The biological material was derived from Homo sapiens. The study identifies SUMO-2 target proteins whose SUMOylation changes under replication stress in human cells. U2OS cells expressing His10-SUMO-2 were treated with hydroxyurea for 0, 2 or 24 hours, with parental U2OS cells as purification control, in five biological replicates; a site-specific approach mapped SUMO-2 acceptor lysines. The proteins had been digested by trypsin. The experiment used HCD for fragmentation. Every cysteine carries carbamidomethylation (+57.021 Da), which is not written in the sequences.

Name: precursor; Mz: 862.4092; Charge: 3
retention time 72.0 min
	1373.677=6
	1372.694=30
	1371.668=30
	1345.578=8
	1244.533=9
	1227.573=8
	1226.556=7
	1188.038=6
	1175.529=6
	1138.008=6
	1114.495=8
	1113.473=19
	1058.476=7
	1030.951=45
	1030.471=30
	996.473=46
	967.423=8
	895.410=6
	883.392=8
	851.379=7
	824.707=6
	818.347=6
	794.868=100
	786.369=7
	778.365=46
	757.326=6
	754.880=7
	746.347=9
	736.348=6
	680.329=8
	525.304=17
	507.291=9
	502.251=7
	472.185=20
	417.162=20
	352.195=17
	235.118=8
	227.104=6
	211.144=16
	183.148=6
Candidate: IPVSQPGMADPHQLFDDTSSAQSR at M+1
Estimated probability: 90%
PTMs: none
Molecular formula: C109H170N32O39S
Residues whose order the peaks leave open: I1-P2, S4-Q5, P6-D10, H12-Q13, F15-D16, T18-R24
Assignments:
* 794.868 = y14++
* 996.473 = b10
* 1030.471 = y19++
* 472.185 = internal PGMAD
* 1113.473 = y10
* 525.304 = b5
* 211.144 = b2
* 507.291 = b5-H2O
* 746.347 = y13++
* 235.118 = internal PH
* 1227.573 = y23-NH3++
* 1226.556 = y11
* 786.369 = y14-NH3++
* 851.379 = y8
* 736.348 = y7
* 183.148 = a2
* 1138.008 = y21++